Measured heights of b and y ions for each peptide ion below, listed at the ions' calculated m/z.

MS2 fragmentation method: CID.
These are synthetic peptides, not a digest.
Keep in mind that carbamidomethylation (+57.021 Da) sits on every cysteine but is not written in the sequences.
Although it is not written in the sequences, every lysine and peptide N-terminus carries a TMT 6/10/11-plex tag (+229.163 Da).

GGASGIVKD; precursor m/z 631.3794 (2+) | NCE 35
mz=344.213 int=3 "b2"
mz=415.250 int=10 "b3"
mz=459.777 int=1 "y7++"
mz=491.303 int=27 "y2"
mz=502.282 int=12 "b4"
mz=559.304 int=12 "b5"
mz=564.861 int=100 "b8++"
mz=590.371 int=27 "y3"
mz=672.388 int=26 "b6"
mz=703.455 int=5 "y4"
mz=760.477 int=16 "y5"
mz=771.456 int=27 "b7"
mz=847.509 int=9 "y6"
mz=975.567 int=2 "y8"

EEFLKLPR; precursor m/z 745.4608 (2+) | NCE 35
mz=272.172 int=15 "y2"
mz=359.213 int=36 "b1"
mz=371.760 int=2 "y4++"
mz=385.256 int=13 "y3"
mz=428.303 int=4 "y5++"
mz=488.255 int=54 "b2"
mz=501.837 int=45 "y6++"
mz=553.337 int=44 "b5++"
mz=566.358 int=89 "y7++"
mz=609.879 int=100 "b6++"
mz=635.324 int=36 "b3"
mz=658.405 int=48 "b7++"
mz=742.514 int=3 "y4"
mz=748.408 int=4 "b4"
mz=855.598 int=26 "y5"
mz=1002.666 int=63 "y6"
mz=1105.666 int=38 "b5"
mz=1131.709 int=50 "y7"
mz=1218.750 int=32 "b6"
mz=1315.803 int=24 "b7"

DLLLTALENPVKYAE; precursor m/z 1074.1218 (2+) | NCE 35
mz=345.197 int=24 "b1"
mz=458.281 int=32 "b2"
mz=525.295 int=1 "y7++"
mz=571.365 int=64 "b3"
mz=684.449 int=56 "b4"
mz=739.419 int=27 "y4"
mz=785.497 int=39 "b5"
mz=788.943 int=6 "y12++"
mz=838.487 int=40 "y5"
mz=856.534 int=48 "b6"
mz=883.545 int=100 "b12++"
mz=935.540 int=74 "y6"
mz=965.077 int=83 "b13++"
mz=969.618 int=44 "b7"
mz=1000.595 int=99 "b14++"
mz=1049.583 int=48 "y7"
mz=1098.661 int=48 "b8"
mz=1178.625 int=47 "y8"
mz=1212.704 int=48 "b9"
mz=1291.710 int=43 "y9"
mz=1309.756 int=4 "b10"
mz=1362.747 int=37 "y10"
mz=1408.825 int=9 "b11"
mz=1463.794 int=49 "y11"
mz=1576.878 int=25 "y12"
mz=1689.962 int=8 "y13"
mz=1803.047 int=6 "y14"

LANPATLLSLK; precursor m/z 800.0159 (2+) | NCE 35
mz=343.254 int=31 "b1"
mz=376.276 int=39 "y1"
mz=414.291 int=35 "b2"
mz=489.360 int=23 "y2"
mz=528.334 int=83 "b3"
mz=576.392 int=47 "y3"
mz=625.387 int=9 "b4"
mz=689.476 int=42 "y4"
mz=696.424 int=21 "b5"
mz=802.560 int=10 "y5"
mz=903.608 int=25 "y6"
mz=910.556 int=21 "b7"
mz=974.645 int=10 "y7"
mz=1023.640 int=28 "b8"
mz=1071.698 int=100 "y8"
mz=1110.672 int=19 "b9"
mz=1185.740 int=27 "y9"
mz=1223.756 int=11 "b10"
mz=1256.778 int=29 "y10"

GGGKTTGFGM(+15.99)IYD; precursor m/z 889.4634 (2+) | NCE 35
mz=582.843 int=22 "b8++"
mz=611.353 int=22 "b9++"
mz=684.871 int=78 "b10++"
mz=741.413 int=56 "b11++"
mz=822.945 int=100 "b12++"
mz=859.540 int=22 "b5"

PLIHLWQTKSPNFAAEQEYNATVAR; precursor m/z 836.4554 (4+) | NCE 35
mz=246.156 int=2 "y2"
mz=316.180 int=1 "y6++"
mz=345.224 int=11 "y3"
mz=402.271 int=7 "b5++"
mz=440.307 int=4 "b2"
mz=446.272 int=9 "y4"
mz=495.310 int=8 "b6++"
mz=517.309 int=15 "y5"
mz=526.262 int=9 "y9++"
mz=553.391 int=11 "b3"
mz=555.008 int=6 "b10+++"
mz=559.340 int=9 "b7++"
mz=587.359 int=3 "b11+++"
mz=590.783 int=2 "y10++"
mz=609.863 int=2 "b8++"
mz=625.373 int=12 "b12+++"
mz=626.302 int=3 "y11++"
mz=631.352 int=22 "y6"
mz=661.820 int=2 "y12++"
mz=674.396 int=32 "b13+++"
mz=690.450 int=15 "b4"
mz=698.075 int=76 "b14+++"
mz=721.754 int=29 "b15+++"
mz=735.355 int=3 "y13++"
mz=742.717 int=4 "y18+++"
mz=764.768 int=100 "b16+++"
mz=785.403 int=5 "y19+++"
mz=788.492 int=31 "b9++"
mz=792.376 int=9 "y14++"
mz=794.416 int=52 "y7"
mz=803.534 int=38 "b5"
mz=807.455 int=64 "b17+++"
mz=840.902 int=3 "y15++"
mz=847.429 int=3 "y20+++"
mz=850.469 int=88 "b18+++"
mz=880.535 int=1 "b11++"
mz=884.418 int=3 "y16++"
mz=904.823 int=32 "b19+++"
mz=923.458 int=32 "y8"
mz=930.810 int=4 "y22+++"
mz=937.556 int=11 "b12++"
mz=942.837 int=28 "b20+++"
mz=966.517 int=28 "b21+++"
mz=968.505 int=2 "y23+++"
mz=989.613 int=6 "b6"
mz=1000.199 int=20 "b22+++"
mz=1006.200 int=3 "y24+++"
mz=1011.090 int=9 "b13++"
mz=1033.222 int=15 "b23+++"
mz=1046.609 int=28 "b14++"
mz=1051.517 int=25 "y9"
mz=1056.901 int=13 "b24+++"
mz=1063.047 int=12 "y17++"
mz=1082.128 int=29 "b15++"
mz=1113.571 int=15 "y18++"
mz=1117.672 int=2 "b7"
mz=1146.649 int=25 "b16++"
mz=1177.601 int=14 "y19++"
mz=1180.559 int=13 "y10"
mz=1210.678 int=6 "b17++"
mz=1218.720 int=2 "b8"
mz=1251.596 int=10 "y11"
mz=1270.640 int=11 "y20++"
mz=1275.199 int=4 "b18++"
mz=1322.634 int=3 "y12"
mz=1327.182 int=1 "y21++"
mz=1680.798 int=1 "y15"

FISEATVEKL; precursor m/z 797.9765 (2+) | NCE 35
mz=377.239 int=49 "b1"
mz=489.360 int=56 "y2"
mz=490.323 int=40 "b2"
mz=553.319 int=1 "y8++"
mz=577.355 int=19 "b3"
mz=618.402 int=37 "y3"
mz=706.397 int=51 "b4"
mz=717.471 int=24 "y4"
mz=732.429 int=100 "b9++"
mz=777.434 int=40 "b5"
mz=818.518 int=42 "y5"
mz=878.482 int=30 "b6"
mz=889.556 int=53 "y6"
mz=977.551 int=17 "b7"
mz=1018.598 int=24 "y7"
mz=1105.630 int=95 "y8"
mz=1106.593 int=62 "b8"
mz=1218.714 int=56 "y9"

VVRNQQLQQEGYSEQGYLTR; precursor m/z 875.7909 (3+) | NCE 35
mz=276.167 int=2 "y2"
mz=292.708 int=2 "b3++"
mz=329.239 int=12 "b1"
mz=349.729 int=6 "b4++"
mz=369.201 int=1 "y6++"
mz=389.251 int=8 "y3"
mz=413.758 int=5 "b5++"
mz=428.307 int=13 "b2"
mz=433.722 int=2 "y7++"
mz=477.788 int=24 "b6++"
mz=534.330 int=28 "b7++"
mz=552.314 int=6 "y4"
mz=558.770 int=2 "y9++"
mz=584.408 int=22 "b3"
mz=587.280 int=2 "y10++"
mz=598.359 int=70 "b8++"
mz=609.336 int=36 "y5"
mz=651.802 int=2 "y11++"
mz=662.388 int=84 "b9++"
mz=698.451 int=10 "b4"
mz=715.831 int=4 "y12++"
mz=726.910 int=100 "b10++"
mz=737.394 int=66 "y6"
mz=755.420 int=77 "b11++"
mz=779.860 int=4 "y13++"
mz=826.510 int=12 "b5"
mz=836.402 int=10 "y14++"
mz=836.952 int=61 "b12++"
mz=866.437 int=28 "y7"
mz=880.468 int=11 "b13++"
mz=944.989 int=66 "b14++"
mz=953.469 int=69 "y8"
mz=954.568 int=49 "b6"
mz=1009.019 int=36 "b15++"
mz=1021.482 int=4 "y17++"
mz=1037.529 int=37 "b16++"
mz=1067.652 int=20 "b7"
mz=1099.533 int=10 "y18++"
mz=1116.532 int=27 "y9"
mz=1119.061 int=28 "b17++"
mz=1149.067 int=40 "y19++"
mz=1173.553 int=100 "y10"
mz=1175.603 int=48 "b18++"
mz=1195.711 int=25 "b8"
mz=1226.127 int=46 "b19++"
mz=1302.596 int=45 "y11"
mz=1323.769 int=11 "b9"
mz=1430.655 int=27 "y12"
mz=1452.812 int=8 "b10"
mz=1509.833 int=5 "b11"
mz=1558.713 int=10 "y13"
mz=1671.797 int=5 "y14"
mz=1672.897 int=6 "b12"
mz=1799.856 int=2 "y15"

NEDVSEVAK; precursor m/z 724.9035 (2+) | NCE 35
mz=344.213 int=10 "b1"
mz=376.276 int=21 "y1"
mz=447.313 int=28 "y2"
mz=473.256 int=18 "b2"
mz=546.381 int=27 "y3"
mz=588.283 int=100 "b3"
mz=675.424 int=11 "y4"
mz=687.351 int=22 "b4"
mz=762.456 int=33 "y5"
mz=774.383 int=9 "b5"
mz=861.524 int=73 "y6"
mz=903.426 int=27 "b6"
mz=976.551 int=21 "y7"
mz=1002.494 int=22 "b7"
mz=1073.531 int=17 "b8"
mz=1105.594 int=8 "y8"

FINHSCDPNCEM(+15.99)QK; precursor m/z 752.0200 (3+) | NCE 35
mz=371.216 int=7 "b4++"
mz=376.276 int=15 "y1"
mz=377.239 int=3 "b1"
mz=414.732 int=8 "b5++"
mz=470.725 int=3 "y5++"
mz=490.323 int=3 "b2"
mz=494.747 int=5 "b6++"
mz=504.334 int=16 "y2"
mz=527.747 int=3 "y6++"
mz=552.261 int=100 "b7++"
mz=576.273 int=5 "y7++"
mz=600.787 int=7 "b8++"
mz=604.366 int=15 "b3"
mz=633.786 int=5 "y8++"
mz=651.370 int=16 "y3"
mz=713.802 int=7 "y9++"
mz=737.824 int=7 "b10++"
mz=741.424 int=20 "b4"
mz=757.318 int=3 "y10++"
mz=780.412 int=11 "y4"
mz=802.345 int=13 "b11++"
mz=825.847 int=2 "y11++"
mz=828.457 int=7 "b5"
mz=875.863 int=8 "b12++"
mz=882.869 int=2 "y12++"
mz=940.443 int=18 "y5"
mz=988.487 int=5 "b6"
mz=1054.486 int=3 "y6"
mz=1103.514 int=48 "b7"
mz=1151.539 int=31 "y7"
mz=1266.566 int=5 "y8"
mz=1314.610 int=2 "b9"
mz=1426.596 int=2 "y9"